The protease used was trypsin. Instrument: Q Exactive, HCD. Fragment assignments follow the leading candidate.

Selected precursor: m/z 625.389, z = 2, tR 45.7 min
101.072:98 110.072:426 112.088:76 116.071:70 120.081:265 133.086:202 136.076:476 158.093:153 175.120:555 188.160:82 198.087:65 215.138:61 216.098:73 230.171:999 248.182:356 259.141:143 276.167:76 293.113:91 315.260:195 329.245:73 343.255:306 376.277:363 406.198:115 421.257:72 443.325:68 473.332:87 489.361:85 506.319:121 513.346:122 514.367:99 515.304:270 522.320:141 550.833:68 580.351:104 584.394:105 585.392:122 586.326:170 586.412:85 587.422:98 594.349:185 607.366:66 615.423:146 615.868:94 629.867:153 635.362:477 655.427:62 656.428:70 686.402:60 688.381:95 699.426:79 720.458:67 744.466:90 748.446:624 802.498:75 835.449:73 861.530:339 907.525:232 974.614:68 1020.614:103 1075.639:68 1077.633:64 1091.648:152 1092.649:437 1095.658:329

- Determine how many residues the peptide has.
  Peptide length = 8 residues.

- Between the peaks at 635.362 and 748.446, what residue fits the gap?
  The residue mass of leucine or isoleucine (L/I) is 113.084, which matches the gap of 113.084.

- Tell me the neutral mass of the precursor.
  Evaluating 2 × (m/z − 1.00728) gives 1248.763 Da.

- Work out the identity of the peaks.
  112.088 -> imm. R-NH3 | 136.076 -> imm. Y | 158.093 -> y1-NH3 | 175.120 -> y1 | 230.171 -> cleaved tag | 259.141 -> y2-NH3 | 276.167 -> y2 | 315.260 -> a1 | 343.255 -> b1 | 406.198 -> internal YEL | 506.319 -> b2 | 607.366 -> a3 | 615.423 -> y5 | 635.362 -> b3 | 744.466 -> y6 | 748.446 -> b4 | 861.530 -> b5 | 907.525 -> y7 | 974.614 -> b6

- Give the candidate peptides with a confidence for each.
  {"[TMT6plex]-LYELIITR": 0.99}

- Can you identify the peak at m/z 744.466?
  The peak at m/z 744.466 is assigned to y6, which represents the last 6 residues (ELIITR), charge 1+.

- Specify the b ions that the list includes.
  b1, b2, b3, b4, b5 and b6.

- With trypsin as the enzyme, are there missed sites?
  It has none.